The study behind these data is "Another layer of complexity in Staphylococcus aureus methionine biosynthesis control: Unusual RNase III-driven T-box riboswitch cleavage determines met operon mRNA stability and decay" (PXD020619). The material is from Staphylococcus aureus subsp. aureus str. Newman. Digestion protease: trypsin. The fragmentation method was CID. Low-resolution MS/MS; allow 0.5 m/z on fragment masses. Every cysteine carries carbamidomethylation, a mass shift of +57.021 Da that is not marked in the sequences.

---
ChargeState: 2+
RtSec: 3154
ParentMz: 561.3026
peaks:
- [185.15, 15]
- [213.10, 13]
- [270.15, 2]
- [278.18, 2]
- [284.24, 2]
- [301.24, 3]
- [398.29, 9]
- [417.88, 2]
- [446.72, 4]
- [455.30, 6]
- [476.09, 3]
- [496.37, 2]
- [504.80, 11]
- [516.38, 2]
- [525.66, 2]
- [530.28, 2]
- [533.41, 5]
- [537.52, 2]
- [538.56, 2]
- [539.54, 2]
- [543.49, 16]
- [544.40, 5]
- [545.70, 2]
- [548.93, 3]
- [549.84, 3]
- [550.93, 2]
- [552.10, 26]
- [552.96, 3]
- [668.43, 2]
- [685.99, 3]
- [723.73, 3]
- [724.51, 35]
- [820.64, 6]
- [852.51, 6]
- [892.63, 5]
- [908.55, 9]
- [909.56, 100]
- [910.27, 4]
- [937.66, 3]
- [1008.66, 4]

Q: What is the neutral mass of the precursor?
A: 1120.591 Da, found by subtracting 1.00728 from the m/z and multiplying the difference by 2.

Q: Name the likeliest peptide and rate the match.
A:
  IVGQYYNVR[Label:13C(6)15N(4)]: confident

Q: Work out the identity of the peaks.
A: 185.15 (y1), 213.10 (b2), 270.15 (b3), 284.24 (y2), 398.29 (y3 or b4), 455.30 (y7 2+), 504.80 (y8 2+), 533.41 (a5), 552.10 (parent-H2O 2+), 724.51 (y5 or b6), 852.51 (y6), 909.56 (y7), 937.66 (b8), 1008.66 (y8)

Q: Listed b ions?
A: b2, b3 and b8.

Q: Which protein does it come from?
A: Chromosomal replication initiator protein DnaA (dnaA, A6QD41), residues 367 to 375.

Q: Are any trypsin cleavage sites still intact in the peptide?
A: No, none.

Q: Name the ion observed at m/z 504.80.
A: The ion observed at m/z 504.80 is y8 2+. It represents the last 8 residues (VGQYYNVR), charge 2+.